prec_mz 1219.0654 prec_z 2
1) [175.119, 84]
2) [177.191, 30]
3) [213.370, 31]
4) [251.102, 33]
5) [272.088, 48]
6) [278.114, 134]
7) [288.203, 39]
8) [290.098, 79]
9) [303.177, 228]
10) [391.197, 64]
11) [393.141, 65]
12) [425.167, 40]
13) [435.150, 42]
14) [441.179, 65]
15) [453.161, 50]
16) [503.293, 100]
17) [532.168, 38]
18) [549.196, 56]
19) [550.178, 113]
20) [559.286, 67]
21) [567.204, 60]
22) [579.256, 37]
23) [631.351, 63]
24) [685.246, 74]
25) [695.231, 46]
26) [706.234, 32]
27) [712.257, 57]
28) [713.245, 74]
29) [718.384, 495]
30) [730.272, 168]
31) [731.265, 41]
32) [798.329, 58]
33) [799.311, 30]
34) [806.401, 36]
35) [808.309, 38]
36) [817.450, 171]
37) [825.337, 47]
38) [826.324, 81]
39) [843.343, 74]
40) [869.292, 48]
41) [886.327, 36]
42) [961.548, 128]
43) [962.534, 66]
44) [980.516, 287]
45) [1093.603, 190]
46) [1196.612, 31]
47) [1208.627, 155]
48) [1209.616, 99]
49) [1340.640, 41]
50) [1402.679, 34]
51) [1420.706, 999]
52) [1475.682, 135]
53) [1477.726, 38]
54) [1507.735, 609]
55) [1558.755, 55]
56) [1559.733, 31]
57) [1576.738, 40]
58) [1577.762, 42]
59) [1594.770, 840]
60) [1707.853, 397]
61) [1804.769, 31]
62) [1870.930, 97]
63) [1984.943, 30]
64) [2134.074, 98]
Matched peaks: 175.119 y1, 272.088 b3-H2O, 278.114 int(YN), 288.203 y2, 290.098 b3, 391.197 int(NYL), 393.141 int(DYN), 425.167 a4, 435.150 b4-H2O, 441.179 int(YNY), 453.161 b4, 503.293 y4, 549.196 b5-H2O, 550.178 b5-NH3, 567.204 b5, 631.351 y5, 712.257 b6-H2O, 713.245 b6-NH3, 718.384 y6, 730.272 b6, 817.450 y7, 825.337 b7-H2O, 826.324 b7-NH3, 980.516 y8, 1093.603 y9, 1208.627 y10, 1420.706 y12, 1507.735 y13, 1594.770 y14, 1707.853 y15, 1870.930 y16, 1984.943 y17
Rank 1: SSDYNYLSSPDDIYVSQSQIR
Estimated probability: 99%
PTMs: none
Monoisotopic mass: 2436.1081 Da
Share of listed intensity explained: 76%
Cleavages seen: 16 of 20
Measured neutral mass: 2436.116 Da

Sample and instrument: Organism: Maribacter sp. MAR_2009_72. Experimental condition: strain: MAR_2009_72 (DSM 29384); material: cells; medium: HaHa_100V with 0.3 g/L casamino acids; treatment: galactose; dose: 2 g/L; time: harvest at OD600 0.25. Digestion of the proteins employed trypsin. Instrument = Q Exactive HF; fragmentation = HCD.